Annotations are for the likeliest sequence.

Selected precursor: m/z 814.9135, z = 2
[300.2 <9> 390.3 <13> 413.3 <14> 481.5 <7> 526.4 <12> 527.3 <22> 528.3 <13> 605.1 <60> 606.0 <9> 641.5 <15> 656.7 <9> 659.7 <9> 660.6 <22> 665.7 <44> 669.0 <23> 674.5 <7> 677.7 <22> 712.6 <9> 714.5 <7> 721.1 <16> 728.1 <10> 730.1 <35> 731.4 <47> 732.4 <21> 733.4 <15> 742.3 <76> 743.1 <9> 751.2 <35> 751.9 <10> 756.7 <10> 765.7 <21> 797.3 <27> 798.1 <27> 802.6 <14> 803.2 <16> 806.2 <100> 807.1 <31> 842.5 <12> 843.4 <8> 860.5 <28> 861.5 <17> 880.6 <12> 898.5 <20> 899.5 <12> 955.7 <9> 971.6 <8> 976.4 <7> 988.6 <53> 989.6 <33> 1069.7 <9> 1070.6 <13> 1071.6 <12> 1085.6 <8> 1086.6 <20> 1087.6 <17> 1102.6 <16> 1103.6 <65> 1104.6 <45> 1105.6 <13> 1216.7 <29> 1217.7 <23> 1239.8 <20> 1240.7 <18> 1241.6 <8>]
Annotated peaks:
- b3, 300.2
- y3, 390.3
- b4, 413.3
- b5, 526.4
- y4, 527.3
- b6, 641.5
- y11^2, 665.7
- y5, 674.5
- y6-17, 714.5
- y12^2, 730.1
- y6, 731.4
- y6 isotope, 732.4
- y13^2, 765.7
- parent-18^2, 806.2
- y7-18, 842.5
- y7, 860.5
- y7 isotope, 861.5
- b8-18, 880.6
- b8, 898.5
- b8 isotope, 899.5
- b9, 955.7
- y8-17, 971.6
- y8, 988.6
- y8 isotope, 989.6
- b10-17 or y9-18, 1085.6
- y9-17, 1086.6
- y9-17 isotope, 1087.6
- b10, 1102.6
- y9, 1103.6
- y9 isotope, 1104.6
- y10, 1216.7
- y10 isotope, 1217.7
- b11, 1239.8
- b11 isotope, 1240.7
Top hit: VAELLDKEGFHNEK
Est. probability: 0.99
Also possible: -
Chemical formula: C72H113N19O24
Calculated mass: 1627.8206 Da
Precursor error: -5.0 ppm
Intensity explained: 60%
Bond coverage: 11 of 13
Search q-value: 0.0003
Neutral mass: 1627.812 Da
Order not shown by the fragments: N12-K14

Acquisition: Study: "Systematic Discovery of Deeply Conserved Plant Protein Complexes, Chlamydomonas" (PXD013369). In terms of species, the sample is from Chlamydomonas reinhardtii. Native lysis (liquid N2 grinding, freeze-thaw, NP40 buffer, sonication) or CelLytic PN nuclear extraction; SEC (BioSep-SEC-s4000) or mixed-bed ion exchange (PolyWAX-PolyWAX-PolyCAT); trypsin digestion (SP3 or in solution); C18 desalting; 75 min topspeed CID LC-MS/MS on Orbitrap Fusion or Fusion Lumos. Recorded for this sample: run type: fraction series; strain: UTEX 2337 (cell wall-less); material: whole cells; extract: nuclear extract (CelLytic PN kit); method: size exclusion fractionation (BioSep-SEC-s4000), Orbitrap Fusion; fraction: 34. Enzyme used for proteolysis: trypsin. Low-resolution MS/MS; allow 0.5 m/z on fragment masses.